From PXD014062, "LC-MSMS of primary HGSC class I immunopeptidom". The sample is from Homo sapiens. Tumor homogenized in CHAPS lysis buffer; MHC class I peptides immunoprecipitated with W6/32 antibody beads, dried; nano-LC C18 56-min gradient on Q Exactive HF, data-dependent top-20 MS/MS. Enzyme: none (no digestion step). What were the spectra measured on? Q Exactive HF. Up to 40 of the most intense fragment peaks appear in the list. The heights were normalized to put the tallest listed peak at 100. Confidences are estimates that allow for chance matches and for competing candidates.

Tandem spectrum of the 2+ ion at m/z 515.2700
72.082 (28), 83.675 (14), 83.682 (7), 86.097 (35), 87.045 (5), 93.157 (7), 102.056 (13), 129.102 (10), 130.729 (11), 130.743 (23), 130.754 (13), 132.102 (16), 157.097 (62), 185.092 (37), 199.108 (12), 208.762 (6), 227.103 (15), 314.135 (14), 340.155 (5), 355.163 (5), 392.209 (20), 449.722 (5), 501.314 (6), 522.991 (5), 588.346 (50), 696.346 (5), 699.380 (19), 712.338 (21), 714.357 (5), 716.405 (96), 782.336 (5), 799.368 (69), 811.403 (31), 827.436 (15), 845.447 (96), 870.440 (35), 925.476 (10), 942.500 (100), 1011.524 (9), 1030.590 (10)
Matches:
1) SPEQSRNVL: confident
PTMs: none
Formula: C42H72N14O16
Share of listed intensity explained: 77%
Cleavages seen: 7 of 8
Species: Homo sapiens
Precursor neutral mass: 1028.525 Da
Order taken from the database: R6-N7
Peak identities:
942.500: y8
716.405: y6
845.447: y7
799.368: b7
157.097: a2
588.346: y5
185.092: b2
86.097: L/I immonium
72.082: V immonium
712.338: internal-PEQSRN
699.380: y6-17
132.102: y1
227.103: internal-PE
827.436: y7-18
314.135: b3
102.056: E immonium
199.108: internal-PE-28
925.476: y8-17
501.314: y4
782.336: b7-17
449.722: b8^2
355.163: internal-PEQ